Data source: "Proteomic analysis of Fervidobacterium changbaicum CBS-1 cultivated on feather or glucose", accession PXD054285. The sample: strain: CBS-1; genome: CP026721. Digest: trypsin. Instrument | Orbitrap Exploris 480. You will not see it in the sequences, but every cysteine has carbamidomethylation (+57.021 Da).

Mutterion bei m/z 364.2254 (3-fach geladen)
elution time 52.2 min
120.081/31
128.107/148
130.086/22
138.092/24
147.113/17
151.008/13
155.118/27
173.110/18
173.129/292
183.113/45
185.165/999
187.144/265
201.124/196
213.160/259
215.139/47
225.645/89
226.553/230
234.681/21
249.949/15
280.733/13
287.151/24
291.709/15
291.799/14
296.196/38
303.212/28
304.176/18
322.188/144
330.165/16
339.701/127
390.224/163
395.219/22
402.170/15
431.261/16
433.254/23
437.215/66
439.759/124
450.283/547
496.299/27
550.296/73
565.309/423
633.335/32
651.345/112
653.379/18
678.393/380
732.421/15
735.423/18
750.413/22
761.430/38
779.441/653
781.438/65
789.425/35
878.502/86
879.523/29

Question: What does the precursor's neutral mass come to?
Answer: 1089.654 Da, calculated as (m/z − 1.00728) × 3.

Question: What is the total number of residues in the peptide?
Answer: Residues: 9.

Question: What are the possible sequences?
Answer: VIVTLDFRK
Reliability: 99%

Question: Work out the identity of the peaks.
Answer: 147.113 y1, 303.212 y2, 450.283 y3, 225.645 y3++, 565.309 y4, 678.393 y5, 339.701 y5++, 779.441 y6, 390.224 y6++, 878.502 y7, 439.759 y7++, 496.299 y8++, 213.160 b2, 130.086 y1-NH3, 433.254 y3-NH3, 761.430 y6-H2O, 185.165 a2, 173.129 int(VT-CO), 183.113 int(VT-H2O), 187.144 int(TL-CO), 201.124 int(VT), 215.139 int(TL), 304.176 int(FR), 330.165 int(TLD), 120.081 Imm-F

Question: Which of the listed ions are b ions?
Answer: b2.

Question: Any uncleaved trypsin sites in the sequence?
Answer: Number missed: 1, directly after R8.

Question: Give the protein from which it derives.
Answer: Uncharacterized protein (CBS1_04960, A0ABX5QRW9), residues 387 to 395.

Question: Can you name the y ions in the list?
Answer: y1, y2, y3, y4, y5, y6, y7 and y8.